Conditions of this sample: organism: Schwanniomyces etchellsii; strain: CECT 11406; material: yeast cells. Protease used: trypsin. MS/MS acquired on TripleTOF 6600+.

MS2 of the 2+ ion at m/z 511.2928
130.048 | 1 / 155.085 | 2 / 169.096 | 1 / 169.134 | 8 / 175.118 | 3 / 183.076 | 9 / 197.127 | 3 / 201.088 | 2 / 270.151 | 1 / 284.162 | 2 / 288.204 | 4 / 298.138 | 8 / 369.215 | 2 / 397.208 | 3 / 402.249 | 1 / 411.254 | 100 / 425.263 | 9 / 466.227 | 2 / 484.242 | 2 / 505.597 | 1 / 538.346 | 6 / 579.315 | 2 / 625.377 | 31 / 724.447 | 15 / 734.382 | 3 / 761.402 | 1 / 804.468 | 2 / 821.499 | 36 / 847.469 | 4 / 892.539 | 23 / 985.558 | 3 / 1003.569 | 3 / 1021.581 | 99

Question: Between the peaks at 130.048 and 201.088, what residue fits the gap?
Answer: The residue mass of alanine (A) is 71.037, which matches the gap of 71.040.

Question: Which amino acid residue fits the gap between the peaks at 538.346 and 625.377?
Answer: The separation is 87.031, consistent with serine (S) at residue mass 87.032.

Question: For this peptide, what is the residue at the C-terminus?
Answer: R, arginine.

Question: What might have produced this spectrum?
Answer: [+42.0106]-SAPVSLHLR
Est. probability: 99%
Alternatives: n/a

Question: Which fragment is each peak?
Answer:
b1: 130.05
internal-AP: 169.10
internal-PV-CO: 169.13
y1: 175.12
b2-H2O: 183.08
internal-PV: 197.13
b2: 201.09
internal-PVS: 284.16
y2: 288.20
b3: 298.14
a4: 369.22
b4: 397.21
y7-H2O++: 402.25
y7++: 411.25
y3: 425.26
b5-H2O: 466.23
b5: 484.24
y4: 538.35
b6-H2O: 579.32
y5: 625.38
y6: 724.45
b7: 734.38
y7-NH3: 804.47
y7: 821.50
b8: 847.47
y8: 892.54
precursor: 1021.58

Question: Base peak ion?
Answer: m/z 411.254 represents y7++, namely the last 7 residues (PVSLHLR), charge 2+.